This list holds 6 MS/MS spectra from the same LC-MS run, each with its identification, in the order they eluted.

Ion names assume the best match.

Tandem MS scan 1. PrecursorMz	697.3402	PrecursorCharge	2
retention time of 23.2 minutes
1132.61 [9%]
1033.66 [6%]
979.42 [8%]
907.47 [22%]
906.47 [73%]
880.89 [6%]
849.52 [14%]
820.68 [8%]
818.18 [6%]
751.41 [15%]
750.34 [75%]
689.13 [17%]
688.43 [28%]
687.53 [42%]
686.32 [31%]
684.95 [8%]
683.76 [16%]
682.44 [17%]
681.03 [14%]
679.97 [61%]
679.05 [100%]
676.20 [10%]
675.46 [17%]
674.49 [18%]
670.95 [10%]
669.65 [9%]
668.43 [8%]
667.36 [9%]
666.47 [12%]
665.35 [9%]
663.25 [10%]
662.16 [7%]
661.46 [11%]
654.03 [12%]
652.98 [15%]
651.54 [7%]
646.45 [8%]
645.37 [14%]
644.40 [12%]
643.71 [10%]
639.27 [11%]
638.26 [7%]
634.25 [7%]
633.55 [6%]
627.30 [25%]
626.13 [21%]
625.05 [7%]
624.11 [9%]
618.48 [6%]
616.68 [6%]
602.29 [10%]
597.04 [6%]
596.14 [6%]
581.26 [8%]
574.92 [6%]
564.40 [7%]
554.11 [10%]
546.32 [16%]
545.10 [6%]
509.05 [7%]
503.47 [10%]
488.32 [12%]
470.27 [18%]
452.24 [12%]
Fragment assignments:
- b5-H2O, 470.27
- b5, 488.32
- y10++, 503.47
- y5, 546.32
- y12++, 618.48
- b7, 644.40
- y7, 750.34
- y7 iso1, 751.41
- y8, 849.52
- y9, 906.47
- y9 iso1, 907.47
- b12, 1132.61
Rank 1: GTETVGVGM[Oxidation]GQVSR
Est. probability: 99%

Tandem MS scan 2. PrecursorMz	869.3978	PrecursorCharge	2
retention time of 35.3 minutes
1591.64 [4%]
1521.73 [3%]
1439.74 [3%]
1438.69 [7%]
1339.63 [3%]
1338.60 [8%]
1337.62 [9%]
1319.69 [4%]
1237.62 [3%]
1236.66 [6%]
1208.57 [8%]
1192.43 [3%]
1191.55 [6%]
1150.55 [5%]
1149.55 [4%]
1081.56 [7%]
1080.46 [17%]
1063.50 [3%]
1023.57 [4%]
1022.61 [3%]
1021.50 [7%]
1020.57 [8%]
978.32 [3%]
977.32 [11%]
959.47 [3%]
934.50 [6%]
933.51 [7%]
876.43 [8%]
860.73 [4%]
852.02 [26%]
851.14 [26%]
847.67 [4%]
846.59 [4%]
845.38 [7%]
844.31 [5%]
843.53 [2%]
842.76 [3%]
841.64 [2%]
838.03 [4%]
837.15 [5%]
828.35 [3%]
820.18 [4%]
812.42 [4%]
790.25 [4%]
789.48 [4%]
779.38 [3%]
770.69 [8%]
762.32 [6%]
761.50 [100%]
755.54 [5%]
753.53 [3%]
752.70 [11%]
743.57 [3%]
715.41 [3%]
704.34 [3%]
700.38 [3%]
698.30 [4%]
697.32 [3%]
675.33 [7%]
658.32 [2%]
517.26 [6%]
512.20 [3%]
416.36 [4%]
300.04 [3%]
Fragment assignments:
- b3, 300.04
- b5-H2O, 512.20
- b6, 658.32
- b7-H2O, 697.32
- b7-NH3, 698.30
- y6, 704.34
- b7, 715.41
- y14++, 755.54
- y7, 761.50
- y7 iso1, 762.32
- y15++, 812.42
- b8-H2O, 844.31
- b8-NH3, 845.38
- y8, 876.43
- b9-H2O, 959.47
- b9, 977.32
- b9 iso1, 978.32
- y9, 1023.57
- y10-NH3, 1063.50
- y10, 1080.46
- y10 iso1, 1081.56
- y11-NH3, 1191.55
- y11-NH3 iso1, 1192.43
- y11, 1208.57
- y12-H2O, 1319.69
- y12, 1337.62
- y12 iso1, 1338.60
- y13, 1438.69
- y13 iso1, 1439.74
- b15, 1591.64
Rank 1: NNATEQGFDGPAM[Oxidation]EIK
Est. probability: 90%

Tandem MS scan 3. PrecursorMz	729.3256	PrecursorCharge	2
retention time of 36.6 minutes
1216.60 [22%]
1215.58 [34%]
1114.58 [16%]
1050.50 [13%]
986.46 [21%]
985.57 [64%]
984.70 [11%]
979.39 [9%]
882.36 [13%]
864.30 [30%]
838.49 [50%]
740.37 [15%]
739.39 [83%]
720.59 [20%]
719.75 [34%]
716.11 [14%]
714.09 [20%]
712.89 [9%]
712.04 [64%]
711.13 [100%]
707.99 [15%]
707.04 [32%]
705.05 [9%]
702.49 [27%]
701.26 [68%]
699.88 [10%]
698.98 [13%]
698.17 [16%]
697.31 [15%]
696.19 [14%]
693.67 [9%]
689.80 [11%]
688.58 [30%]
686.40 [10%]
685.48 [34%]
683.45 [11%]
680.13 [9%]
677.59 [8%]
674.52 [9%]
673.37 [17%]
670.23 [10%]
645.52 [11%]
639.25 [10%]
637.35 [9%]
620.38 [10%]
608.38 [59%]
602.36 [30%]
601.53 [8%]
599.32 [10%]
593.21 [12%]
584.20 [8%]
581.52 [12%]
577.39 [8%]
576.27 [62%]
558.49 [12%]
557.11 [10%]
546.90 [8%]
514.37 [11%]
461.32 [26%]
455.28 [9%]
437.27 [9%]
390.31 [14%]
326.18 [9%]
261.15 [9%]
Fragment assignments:
- y2, 261.15
- b3-H2O, 326.18
- y3, 390.31
- b4-H2O, 455.28
- y4, 461.32
- y5, 576.27
- y5 iso1, 577.39
- b5-H2O, 602.36
- y10++, 608.38
- b5, 620.38
- y6, 739.39
- y6 iso1, 740.37
- y7, 838.49
- b7, 882.36
- b8-H2O, 979.39
- y8, 985.57
- y8 iso1, 986.46
- b9-H2O, 1050.50
- y9, 1114.58
- y10, 1215.58
- y10 iso1, 1216.60
Rank 1: EITEM[Oxidation]VYDAENK
Est. probability: 99%

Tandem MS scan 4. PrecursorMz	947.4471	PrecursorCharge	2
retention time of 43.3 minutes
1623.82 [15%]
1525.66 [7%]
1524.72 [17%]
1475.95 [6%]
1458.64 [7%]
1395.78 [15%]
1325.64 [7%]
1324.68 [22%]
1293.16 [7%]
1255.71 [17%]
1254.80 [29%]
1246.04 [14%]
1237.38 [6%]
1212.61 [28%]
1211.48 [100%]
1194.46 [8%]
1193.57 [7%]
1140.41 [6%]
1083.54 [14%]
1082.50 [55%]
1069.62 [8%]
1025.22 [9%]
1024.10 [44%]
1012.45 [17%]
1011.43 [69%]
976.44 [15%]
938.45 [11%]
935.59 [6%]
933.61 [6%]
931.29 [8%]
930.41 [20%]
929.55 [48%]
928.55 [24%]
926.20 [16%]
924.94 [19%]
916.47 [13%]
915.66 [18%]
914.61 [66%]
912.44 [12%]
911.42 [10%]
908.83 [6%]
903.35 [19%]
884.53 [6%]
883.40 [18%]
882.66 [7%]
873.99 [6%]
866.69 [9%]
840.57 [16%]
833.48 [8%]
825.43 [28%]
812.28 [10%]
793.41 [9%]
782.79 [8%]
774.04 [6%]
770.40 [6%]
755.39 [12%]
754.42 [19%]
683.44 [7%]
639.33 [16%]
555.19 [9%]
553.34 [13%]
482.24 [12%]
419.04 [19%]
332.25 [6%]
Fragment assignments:
- y4, 419.04
- b5-NH3, 482.24
- b6-NH3, 553.34
- y6, 639.33
- b7, 683.44
- y7, 754.42
- y7 iso1, 755.39
- b8 or y16++, 812.28
- y8, 825.43
- b9, 883.40
- b9 iso1, 884.53
- precursor-H2O++, 938.45
- y10, 1011.43
- y10 iso1, 1012.45
- b11, 1069.62
- y11, 1082.50
- y11 iso1, 1083.54
- b12, 1140.41
- y12-H2O, 1193.57
- y12-NH3, 1194.46
- y12, 1211.48
- y12 iso1, 1212.61
- y13, 1324.68
- y13 iso1, 1325.64
- y14, 1395.78
- b15-NH3, 1458.64
- y15, 1524.72
- y15 iso1, 1525.66
- y16, 1623.82
Rank 1: QAAVEAIEAGEADGYTGNK
Est. probability: 99%

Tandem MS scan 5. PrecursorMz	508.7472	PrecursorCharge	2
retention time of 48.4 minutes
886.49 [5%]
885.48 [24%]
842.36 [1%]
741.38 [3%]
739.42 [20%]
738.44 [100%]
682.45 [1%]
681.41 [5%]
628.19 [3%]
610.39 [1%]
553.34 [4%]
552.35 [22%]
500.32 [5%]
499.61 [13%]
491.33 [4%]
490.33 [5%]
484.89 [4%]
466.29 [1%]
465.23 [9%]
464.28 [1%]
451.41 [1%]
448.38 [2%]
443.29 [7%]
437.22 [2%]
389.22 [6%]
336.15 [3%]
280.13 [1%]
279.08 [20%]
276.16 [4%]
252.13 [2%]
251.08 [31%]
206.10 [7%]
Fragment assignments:
- a2, 251.08
- y2, 276.16
- b2, 279.08
- b3, 336.15
- y3, 389.22
- y7++, 443.29
- b4, 465.23
- b4 iso1, 466.29
- precursor-H2O++, 499.61
- y4, 552.35
- y4 iso1, 553.34
- b5, 628.19
- y5, 681.41
- y5 iso1, 682.45
- y6, 738.44
- y6 iso1, 739.42
- b6, 741.38
- b7, 842.36
- y7, 885.48
- y7 iso1, 886.49
Rank 1: MFGEYLTR
Est. probability: 99%

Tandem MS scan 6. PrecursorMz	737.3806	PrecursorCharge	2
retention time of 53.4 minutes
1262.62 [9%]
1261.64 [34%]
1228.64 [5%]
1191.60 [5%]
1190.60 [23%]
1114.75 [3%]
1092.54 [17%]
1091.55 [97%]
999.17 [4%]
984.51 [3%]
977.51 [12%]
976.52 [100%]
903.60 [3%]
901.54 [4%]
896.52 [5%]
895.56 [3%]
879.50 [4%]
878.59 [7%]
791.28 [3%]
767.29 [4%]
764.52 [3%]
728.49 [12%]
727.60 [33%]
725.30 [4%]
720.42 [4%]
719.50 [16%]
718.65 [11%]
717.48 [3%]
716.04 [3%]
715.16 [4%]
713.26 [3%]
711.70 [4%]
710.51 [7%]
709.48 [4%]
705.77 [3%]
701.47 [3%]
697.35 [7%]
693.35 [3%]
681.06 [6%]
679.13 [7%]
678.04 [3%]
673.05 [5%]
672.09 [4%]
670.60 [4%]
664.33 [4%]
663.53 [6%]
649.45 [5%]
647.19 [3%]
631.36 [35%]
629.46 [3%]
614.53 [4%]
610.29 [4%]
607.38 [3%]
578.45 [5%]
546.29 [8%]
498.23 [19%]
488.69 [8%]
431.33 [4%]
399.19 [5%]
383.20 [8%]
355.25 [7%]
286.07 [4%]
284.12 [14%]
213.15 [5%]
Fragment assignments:
- b2, 213.15
- b3, 284.12
- a4, 355.25
- b4, 383.20
- y4, 431.33
- y9++, 488.69
- b5, 498.23
- y10++, 546.29
- y5, 578.45
- y12++ or y6-H2O, 631.36
- y6, 649.45
- y13++, 681.06
- b7, 710.51
- b7 iso1, 711.70
- y7, 764.52
- b9-H2O, 878.59
- b9, 896.52
- y9, 976.52
- y9 iso1, 977.51
- y10, 1091.55
- y10 iso1, 1092.54
- b11, 1114.75
- y11, 1190.60
- y11 iso1, 1191.60
- b12, 1228.64
- y12, 1261.64
- y12 iso1, 1262.62
Rank 1: IVAVDPDDAFANVK
Est. probability: 99%

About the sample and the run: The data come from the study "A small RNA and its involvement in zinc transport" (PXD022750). Species: Haloferax volcanii. The study characterises the small RNA s479 of the halophilic archaeon Haloferax volcanii by comparing a s479 deletion strain with the wild type. Triplicate cultures of each strain were split into cytosolic and membrane fractions, and each fraction was analysed by label-free GeLC-MS/MS to find proteins under s479 control. Experimental condition: strain: H66; genotype: wild type; material: cells; extract: cytosolic fraction; medium: Hv-Ca medium with uracil; time: exponential phase (OD650 0.6-0.74). Digested with trypsin. Tandem mass spectra were obtained on LTQ Orbitrap Velos by means of CID fragmentation. The fragment scans are low resolution (about ±0.5 m/z).